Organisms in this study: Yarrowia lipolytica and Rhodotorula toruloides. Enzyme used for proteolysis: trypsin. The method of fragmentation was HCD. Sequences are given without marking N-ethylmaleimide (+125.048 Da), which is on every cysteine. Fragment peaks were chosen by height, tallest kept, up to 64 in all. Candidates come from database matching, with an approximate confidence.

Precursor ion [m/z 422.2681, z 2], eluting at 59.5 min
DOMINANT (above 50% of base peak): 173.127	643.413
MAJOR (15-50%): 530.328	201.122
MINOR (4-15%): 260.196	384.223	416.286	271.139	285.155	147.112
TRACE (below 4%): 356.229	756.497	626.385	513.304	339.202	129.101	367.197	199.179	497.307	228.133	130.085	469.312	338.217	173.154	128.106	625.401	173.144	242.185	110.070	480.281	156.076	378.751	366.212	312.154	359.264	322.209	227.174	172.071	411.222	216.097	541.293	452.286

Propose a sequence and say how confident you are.
SLLNGVLK
Confidence in the match: 99%

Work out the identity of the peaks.
147.112 is y1, 260.196 is y2, 359.264 is y3, 416.286 is y4, 530.328 is y5, 643.413 is y6, 322.209 is y6^2, 756.497 is y7, 378.751 is y7^2, 201.122 is b2, 129.101 is y1-H2O, 130.085 is y1-NH3, 242.185 is y2-H2O, 513.304 is y5-NH3, 626.385 is y6-NH3, 411.222 is b4-NH3, 173.127 is a2, 172.071 is int(NG), 199.179 is int(LL-CO), 227.174 is int(LL), 228.133 is int(LN), 271.139 is int(NGV), 285.155 is int(LNG), 384.223 is int(LNGV)

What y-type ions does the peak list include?
y1, y2, y3, y4, y5, y6 and y7.

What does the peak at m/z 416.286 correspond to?
m/z 416.286 corresponds to y4, i.e. the last 4 residues (GVLK), charge 1+.

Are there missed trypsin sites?
No, none.

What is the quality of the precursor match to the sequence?
With a calculated m/z of 422.2686, the error comes to -1.1 ppm.